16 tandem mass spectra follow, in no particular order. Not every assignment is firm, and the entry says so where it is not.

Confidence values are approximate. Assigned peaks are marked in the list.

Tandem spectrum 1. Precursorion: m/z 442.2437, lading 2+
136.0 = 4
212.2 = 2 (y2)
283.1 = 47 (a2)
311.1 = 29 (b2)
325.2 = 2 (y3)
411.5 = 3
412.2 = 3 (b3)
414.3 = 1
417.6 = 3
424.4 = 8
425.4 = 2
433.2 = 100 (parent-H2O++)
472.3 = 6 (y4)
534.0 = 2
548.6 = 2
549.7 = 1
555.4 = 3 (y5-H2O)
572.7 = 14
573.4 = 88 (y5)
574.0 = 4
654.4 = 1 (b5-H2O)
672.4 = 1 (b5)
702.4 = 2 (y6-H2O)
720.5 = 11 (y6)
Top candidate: YFTFLGK[+8.0142] (secure, 99%)
Precursor error: -0.3 ppm

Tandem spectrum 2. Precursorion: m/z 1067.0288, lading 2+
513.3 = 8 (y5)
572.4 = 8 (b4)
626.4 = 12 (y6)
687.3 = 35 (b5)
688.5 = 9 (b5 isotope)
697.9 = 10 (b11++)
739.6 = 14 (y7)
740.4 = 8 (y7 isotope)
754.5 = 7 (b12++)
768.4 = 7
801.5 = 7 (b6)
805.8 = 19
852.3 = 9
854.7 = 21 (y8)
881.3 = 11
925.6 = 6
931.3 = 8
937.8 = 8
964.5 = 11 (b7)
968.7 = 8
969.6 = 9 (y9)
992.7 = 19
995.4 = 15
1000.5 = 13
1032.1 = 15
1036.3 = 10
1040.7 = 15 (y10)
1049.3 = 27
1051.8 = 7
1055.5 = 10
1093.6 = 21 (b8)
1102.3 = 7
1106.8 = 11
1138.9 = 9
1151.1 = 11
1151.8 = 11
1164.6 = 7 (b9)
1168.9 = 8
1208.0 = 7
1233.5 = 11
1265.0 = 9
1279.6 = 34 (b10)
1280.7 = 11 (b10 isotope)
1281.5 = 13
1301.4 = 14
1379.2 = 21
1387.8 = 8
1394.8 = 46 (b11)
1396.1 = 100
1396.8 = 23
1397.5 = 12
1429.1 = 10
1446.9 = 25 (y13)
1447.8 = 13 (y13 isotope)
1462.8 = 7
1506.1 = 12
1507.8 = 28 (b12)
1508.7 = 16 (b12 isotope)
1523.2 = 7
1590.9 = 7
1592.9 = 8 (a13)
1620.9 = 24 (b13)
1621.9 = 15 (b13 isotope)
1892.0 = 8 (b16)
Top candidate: R[+10.0083]YELDNYEADDIIGTLSK[+8.0142] (secure, 99%)
Precursor error: +1.8 ppm

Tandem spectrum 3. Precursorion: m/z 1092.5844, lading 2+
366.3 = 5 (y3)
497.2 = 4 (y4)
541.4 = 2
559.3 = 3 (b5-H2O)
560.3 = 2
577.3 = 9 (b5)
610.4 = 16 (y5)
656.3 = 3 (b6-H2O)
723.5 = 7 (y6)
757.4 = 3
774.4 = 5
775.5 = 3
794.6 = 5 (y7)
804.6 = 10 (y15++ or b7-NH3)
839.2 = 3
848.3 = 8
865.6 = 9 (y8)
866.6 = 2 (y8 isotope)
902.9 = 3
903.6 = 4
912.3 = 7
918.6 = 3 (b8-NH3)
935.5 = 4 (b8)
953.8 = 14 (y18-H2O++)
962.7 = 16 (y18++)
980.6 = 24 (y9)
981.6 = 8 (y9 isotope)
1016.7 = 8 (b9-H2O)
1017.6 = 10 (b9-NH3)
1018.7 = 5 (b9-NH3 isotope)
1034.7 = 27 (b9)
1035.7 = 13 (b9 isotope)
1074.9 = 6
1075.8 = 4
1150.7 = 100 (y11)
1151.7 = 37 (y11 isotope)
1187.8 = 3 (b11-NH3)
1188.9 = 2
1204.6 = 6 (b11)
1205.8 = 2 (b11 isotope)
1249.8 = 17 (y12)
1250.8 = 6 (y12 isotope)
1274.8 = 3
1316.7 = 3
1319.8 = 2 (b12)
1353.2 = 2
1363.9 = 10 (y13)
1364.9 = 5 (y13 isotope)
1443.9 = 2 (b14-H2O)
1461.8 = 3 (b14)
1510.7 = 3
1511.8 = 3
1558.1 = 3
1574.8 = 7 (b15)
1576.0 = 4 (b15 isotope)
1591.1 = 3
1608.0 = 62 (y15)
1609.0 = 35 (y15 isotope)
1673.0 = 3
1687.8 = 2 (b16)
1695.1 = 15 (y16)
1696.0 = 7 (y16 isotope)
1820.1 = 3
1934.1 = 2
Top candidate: FITQSPFNVGIDAAILMNPK[+8.0142] (secure, 99%)
Precursor error: +0.1 ppm

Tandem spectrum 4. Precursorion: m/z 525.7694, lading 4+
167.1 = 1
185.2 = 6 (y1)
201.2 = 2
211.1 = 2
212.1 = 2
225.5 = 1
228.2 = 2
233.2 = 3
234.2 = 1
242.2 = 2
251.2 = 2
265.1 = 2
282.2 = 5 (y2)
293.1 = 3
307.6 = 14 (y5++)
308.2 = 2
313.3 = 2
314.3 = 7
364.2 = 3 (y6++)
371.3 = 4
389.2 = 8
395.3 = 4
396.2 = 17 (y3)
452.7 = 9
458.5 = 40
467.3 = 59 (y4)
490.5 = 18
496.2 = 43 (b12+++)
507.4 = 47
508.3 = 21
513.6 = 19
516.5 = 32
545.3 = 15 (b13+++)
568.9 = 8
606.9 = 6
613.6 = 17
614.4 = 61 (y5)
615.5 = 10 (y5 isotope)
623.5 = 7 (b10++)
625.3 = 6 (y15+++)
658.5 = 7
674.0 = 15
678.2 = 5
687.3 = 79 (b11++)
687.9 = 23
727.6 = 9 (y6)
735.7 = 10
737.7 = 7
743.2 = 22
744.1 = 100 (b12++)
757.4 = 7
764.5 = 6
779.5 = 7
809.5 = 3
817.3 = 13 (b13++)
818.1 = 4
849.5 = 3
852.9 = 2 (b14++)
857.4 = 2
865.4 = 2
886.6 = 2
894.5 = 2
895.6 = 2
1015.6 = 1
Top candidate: LNEEK[+8.0142]EK[+8.0142]NDEQLFANPR[+10.0083] (secure, 99%)
Precursor error: -0.4 ppm

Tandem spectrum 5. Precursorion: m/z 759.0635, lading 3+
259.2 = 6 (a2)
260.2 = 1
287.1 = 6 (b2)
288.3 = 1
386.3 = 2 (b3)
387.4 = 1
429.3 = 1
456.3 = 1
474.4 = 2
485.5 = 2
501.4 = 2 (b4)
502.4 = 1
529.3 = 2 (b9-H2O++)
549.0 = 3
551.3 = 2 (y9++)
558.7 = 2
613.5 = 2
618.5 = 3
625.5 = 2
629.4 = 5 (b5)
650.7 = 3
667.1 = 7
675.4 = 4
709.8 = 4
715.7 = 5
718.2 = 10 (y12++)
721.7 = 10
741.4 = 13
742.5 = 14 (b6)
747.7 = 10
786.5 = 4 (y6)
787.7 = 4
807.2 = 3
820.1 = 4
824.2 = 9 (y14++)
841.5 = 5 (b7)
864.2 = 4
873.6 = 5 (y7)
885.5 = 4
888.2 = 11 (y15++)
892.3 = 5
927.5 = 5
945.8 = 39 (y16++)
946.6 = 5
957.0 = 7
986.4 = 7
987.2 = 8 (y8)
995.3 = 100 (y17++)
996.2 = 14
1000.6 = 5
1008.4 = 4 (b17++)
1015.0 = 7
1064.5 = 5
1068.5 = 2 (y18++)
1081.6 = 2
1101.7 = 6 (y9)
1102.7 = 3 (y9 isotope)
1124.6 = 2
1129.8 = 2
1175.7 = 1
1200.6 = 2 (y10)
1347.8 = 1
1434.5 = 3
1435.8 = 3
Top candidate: [+26.0157]-LFVDQIVSFVNNSPYEHLK (probable, 85%); else anything else (outside chance, 15%)
Precursor error: +0.1 ppm

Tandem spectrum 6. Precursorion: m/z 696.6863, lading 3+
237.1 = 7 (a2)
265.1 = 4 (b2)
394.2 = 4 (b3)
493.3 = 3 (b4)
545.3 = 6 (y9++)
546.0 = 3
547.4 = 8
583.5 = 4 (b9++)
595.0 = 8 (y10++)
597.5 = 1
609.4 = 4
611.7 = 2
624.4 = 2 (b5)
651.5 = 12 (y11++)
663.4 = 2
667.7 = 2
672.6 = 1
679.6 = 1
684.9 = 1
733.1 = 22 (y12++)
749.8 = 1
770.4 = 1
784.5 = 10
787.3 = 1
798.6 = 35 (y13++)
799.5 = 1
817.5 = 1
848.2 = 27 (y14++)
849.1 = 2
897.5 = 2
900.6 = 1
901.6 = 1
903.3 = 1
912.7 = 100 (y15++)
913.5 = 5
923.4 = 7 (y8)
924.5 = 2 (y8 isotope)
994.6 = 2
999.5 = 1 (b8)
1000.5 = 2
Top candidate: TYEVMYIVR[+10.0083]PNIEEDAK[+8.0142] (secure, 99%)
Precursor error: +0.3 ppm

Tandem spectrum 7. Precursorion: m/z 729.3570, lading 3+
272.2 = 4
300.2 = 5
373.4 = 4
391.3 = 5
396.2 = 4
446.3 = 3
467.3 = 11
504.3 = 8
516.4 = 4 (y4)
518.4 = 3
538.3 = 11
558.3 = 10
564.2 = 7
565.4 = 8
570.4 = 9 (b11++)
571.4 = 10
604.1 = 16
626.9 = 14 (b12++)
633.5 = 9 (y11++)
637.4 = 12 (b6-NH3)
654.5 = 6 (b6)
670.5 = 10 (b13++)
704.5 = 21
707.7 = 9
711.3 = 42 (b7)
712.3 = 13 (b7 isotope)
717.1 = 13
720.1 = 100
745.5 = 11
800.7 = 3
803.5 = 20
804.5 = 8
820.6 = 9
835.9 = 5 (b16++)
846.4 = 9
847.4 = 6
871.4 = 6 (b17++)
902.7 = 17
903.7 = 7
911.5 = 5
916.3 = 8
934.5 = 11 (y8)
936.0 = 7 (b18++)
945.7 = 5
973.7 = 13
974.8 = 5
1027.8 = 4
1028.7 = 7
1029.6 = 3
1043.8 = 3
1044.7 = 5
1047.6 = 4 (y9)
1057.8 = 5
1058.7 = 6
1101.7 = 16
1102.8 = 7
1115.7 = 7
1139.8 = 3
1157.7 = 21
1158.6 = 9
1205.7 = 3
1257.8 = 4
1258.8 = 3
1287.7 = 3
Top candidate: K[+8.0142]AEPGYGPLFAISDSEAEMR[+10.0083] (probable, 90%)
Precursor error: +0.5 ppm

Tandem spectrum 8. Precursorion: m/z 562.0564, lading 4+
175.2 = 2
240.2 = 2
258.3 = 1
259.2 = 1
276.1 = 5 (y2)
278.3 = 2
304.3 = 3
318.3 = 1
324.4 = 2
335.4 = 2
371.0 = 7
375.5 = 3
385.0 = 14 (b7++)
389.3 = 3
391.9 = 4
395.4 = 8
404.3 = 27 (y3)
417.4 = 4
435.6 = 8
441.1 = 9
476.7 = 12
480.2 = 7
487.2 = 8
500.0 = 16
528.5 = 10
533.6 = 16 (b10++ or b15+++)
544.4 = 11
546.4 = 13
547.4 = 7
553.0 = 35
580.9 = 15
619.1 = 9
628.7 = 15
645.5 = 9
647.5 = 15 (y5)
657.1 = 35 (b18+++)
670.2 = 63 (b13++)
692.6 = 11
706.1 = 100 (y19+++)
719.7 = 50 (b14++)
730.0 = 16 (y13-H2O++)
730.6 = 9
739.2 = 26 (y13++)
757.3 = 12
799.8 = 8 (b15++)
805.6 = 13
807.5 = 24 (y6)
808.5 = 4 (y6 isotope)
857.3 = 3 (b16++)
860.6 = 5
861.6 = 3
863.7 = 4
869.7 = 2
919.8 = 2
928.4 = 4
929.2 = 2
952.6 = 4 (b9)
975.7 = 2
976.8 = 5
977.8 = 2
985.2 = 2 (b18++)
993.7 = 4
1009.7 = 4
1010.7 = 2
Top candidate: KKLISVVPSIDTGVC[+57.0215]DQQTR via the M+1 peak (secure, 99%)

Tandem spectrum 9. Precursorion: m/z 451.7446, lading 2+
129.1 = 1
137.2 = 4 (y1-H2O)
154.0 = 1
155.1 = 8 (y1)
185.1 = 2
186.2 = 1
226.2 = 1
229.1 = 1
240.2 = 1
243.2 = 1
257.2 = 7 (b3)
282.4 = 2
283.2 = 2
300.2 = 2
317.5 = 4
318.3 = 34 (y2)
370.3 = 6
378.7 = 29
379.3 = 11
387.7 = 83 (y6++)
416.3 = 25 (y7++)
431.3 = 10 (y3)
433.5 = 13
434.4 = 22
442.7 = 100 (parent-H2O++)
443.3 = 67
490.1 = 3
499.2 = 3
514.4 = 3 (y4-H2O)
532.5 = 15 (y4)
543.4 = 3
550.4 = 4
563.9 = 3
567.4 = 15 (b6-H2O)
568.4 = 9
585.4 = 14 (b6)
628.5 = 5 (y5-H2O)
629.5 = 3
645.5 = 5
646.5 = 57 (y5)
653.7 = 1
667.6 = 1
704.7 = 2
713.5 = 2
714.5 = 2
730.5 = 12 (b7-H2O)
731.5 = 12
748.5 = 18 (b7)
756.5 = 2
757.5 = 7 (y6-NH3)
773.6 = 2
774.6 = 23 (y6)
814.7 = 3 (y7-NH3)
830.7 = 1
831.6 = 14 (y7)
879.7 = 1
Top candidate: AGQNTLYK[+8.0142] (secure, 99%)
Precursor error: -0.3 ppm

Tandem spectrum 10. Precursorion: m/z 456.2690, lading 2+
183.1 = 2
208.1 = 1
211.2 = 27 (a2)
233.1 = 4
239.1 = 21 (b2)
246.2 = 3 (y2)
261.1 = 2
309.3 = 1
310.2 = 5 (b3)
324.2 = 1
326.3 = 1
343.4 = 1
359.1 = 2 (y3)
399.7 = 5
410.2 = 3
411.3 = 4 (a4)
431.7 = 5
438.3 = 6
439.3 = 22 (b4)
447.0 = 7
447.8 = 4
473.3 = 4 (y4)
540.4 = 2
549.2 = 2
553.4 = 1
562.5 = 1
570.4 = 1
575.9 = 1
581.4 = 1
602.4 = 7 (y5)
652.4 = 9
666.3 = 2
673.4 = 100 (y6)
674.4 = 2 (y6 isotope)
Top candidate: [+26.0157]-LVAENIAR (probable, 85%); else anything else (outside chance, 15%)
Precursor error: -0.2 ppm

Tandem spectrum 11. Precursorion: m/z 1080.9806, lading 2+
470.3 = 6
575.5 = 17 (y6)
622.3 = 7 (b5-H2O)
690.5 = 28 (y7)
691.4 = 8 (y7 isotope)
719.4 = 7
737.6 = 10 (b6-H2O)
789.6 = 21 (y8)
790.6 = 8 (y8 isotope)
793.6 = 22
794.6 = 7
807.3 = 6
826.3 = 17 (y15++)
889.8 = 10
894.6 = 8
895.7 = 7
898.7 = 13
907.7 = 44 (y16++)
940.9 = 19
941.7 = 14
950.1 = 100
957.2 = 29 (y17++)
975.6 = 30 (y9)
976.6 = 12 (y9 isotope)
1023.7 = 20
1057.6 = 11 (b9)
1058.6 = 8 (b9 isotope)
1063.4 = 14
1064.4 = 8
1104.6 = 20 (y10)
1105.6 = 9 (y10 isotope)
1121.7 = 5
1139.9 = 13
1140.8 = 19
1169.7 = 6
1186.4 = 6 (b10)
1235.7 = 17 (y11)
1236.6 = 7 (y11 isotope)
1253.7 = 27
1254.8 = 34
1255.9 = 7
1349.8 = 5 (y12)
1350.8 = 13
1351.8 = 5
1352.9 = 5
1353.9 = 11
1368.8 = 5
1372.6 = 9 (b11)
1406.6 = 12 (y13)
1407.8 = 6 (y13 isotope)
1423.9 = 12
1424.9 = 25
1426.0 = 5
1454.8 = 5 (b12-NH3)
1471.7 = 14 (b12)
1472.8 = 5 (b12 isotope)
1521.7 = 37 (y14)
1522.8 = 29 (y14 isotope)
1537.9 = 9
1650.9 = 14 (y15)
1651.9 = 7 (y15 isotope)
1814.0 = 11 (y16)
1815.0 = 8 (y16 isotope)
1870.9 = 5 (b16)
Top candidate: TFVYEN[+0.9840]GNMEWVDGNLGSK (probable, 90%); else TFVYENGN[+0.9840]MEWVDGNLGSK (outside chance, 5%)
The doubt is over which residue is modified.
Precursor error: -0.2 ppm

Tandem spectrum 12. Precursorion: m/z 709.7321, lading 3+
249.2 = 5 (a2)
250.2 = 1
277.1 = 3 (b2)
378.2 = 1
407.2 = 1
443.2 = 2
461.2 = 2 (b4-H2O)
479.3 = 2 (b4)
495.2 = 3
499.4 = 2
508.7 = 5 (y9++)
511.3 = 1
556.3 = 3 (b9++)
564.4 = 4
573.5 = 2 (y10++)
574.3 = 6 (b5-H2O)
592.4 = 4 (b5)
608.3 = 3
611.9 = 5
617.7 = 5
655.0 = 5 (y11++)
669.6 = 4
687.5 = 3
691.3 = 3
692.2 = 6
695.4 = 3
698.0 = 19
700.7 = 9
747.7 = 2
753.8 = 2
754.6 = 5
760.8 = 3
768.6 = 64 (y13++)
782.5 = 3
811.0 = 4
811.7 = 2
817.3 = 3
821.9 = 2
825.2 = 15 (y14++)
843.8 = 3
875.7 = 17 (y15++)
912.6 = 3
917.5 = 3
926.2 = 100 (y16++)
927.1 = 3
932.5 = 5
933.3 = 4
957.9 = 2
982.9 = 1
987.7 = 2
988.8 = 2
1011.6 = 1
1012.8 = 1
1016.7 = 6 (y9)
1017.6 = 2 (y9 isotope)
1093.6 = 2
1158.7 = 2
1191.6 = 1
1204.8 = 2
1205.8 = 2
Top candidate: YITTILNYEPGDIVTIK[+8.0142]R[+10.0083] (probable, 90%)
Precursor error: +0.1 ppm

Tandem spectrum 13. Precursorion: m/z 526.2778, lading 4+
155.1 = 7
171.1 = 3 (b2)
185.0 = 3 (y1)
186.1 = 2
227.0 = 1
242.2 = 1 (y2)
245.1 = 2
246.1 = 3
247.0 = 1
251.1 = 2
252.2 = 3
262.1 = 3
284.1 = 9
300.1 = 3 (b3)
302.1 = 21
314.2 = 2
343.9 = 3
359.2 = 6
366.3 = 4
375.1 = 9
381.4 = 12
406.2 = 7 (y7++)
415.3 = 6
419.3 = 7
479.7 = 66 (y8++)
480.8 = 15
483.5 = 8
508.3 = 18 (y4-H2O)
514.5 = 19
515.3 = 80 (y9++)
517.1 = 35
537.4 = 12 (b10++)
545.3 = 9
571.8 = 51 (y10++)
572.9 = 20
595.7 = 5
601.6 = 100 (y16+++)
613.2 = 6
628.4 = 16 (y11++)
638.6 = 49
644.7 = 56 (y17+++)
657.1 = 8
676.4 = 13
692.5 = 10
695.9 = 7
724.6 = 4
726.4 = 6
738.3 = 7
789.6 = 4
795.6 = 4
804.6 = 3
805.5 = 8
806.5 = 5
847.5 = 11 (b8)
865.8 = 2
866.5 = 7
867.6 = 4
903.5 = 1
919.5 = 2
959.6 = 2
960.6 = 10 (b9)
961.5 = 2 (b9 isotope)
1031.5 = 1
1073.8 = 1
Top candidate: GIEPNK[+8.0142]AEIIAFNGNFHGR[+10.0083] (secure, 99%)
Precursor error: -0.1 ppm

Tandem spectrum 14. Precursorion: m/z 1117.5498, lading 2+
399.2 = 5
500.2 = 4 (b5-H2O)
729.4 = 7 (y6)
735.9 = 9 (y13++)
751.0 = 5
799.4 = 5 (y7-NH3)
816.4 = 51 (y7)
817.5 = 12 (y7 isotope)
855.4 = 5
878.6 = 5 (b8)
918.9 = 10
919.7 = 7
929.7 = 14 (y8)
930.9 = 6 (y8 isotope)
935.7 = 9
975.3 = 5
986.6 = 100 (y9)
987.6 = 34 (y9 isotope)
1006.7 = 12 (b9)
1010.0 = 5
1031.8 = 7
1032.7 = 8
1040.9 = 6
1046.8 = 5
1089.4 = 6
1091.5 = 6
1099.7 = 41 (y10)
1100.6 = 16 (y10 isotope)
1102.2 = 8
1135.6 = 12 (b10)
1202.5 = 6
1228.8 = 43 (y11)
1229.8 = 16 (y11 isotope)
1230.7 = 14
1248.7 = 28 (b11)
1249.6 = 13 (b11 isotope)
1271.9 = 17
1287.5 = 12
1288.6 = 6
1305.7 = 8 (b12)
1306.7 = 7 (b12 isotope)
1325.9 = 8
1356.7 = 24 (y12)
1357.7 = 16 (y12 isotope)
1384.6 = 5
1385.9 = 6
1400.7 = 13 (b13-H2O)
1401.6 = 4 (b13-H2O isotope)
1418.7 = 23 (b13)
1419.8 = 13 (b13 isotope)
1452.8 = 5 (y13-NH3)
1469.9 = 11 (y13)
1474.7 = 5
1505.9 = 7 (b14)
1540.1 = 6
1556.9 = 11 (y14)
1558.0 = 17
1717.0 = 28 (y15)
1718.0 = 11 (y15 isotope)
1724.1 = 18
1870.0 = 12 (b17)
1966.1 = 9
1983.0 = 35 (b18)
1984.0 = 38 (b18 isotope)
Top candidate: SEGMIC[+57.0215]SLQEIGISSNYIPK[+8.0142] (secure, 99%)
Precursor error: +0.0 ppm

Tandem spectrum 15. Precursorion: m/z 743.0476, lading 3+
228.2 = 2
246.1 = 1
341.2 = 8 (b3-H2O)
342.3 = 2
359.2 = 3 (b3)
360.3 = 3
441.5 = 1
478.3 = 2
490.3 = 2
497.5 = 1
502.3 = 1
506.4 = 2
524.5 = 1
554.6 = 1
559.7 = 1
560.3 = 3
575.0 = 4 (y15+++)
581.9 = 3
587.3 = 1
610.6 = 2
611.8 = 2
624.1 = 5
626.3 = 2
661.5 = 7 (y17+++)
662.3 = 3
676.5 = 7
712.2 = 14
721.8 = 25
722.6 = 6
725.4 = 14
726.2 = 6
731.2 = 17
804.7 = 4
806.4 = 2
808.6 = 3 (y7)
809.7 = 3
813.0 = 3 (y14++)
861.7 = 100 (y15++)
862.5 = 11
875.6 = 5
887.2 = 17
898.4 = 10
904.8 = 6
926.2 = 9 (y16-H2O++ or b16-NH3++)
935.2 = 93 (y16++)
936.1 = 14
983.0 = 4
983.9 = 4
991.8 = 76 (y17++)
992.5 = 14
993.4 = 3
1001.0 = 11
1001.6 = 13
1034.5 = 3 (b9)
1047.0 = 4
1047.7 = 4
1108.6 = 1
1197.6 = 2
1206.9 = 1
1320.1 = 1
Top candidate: [+57.0215]-STIFPNFIGHTFAVYDGRK (favoured, 65%); else anything else (outside chance, 35%)

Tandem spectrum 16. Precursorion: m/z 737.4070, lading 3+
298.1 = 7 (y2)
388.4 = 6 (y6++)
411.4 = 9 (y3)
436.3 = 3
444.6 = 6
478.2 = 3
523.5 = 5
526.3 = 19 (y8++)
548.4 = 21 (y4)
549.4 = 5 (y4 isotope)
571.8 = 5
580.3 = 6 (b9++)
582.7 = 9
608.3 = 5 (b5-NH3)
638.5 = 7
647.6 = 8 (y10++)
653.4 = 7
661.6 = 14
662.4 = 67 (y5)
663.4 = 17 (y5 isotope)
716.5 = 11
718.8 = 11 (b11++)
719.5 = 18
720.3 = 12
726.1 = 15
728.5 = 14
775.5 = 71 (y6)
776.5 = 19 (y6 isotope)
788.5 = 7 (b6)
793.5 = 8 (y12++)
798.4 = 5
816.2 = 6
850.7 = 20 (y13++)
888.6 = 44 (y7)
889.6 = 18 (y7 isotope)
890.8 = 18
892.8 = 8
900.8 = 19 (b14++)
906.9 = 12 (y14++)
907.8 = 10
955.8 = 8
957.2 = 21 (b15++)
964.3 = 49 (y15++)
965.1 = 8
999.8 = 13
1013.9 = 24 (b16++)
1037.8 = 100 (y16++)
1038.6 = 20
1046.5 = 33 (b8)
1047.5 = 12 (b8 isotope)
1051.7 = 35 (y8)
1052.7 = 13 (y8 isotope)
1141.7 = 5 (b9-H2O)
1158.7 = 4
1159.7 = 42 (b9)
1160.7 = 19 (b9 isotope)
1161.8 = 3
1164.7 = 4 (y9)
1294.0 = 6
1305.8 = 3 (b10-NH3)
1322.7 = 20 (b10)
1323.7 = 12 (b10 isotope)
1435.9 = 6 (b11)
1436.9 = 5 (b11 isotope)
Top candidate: K[+8.0142]FNLNYEEIYILNHILR[+10.0083] (secure, 99%)
Precursor error: -1.0 ppm

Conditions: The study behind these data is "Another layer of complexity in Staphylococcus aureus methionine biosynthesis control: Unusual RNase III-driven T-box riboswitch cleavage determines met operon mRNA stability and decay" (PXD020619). Origin (species): Staphylococcus aureus subsp. aureus str. Newman. Digested with trypsin. Fragment m/z values are accurate only to about 0.5.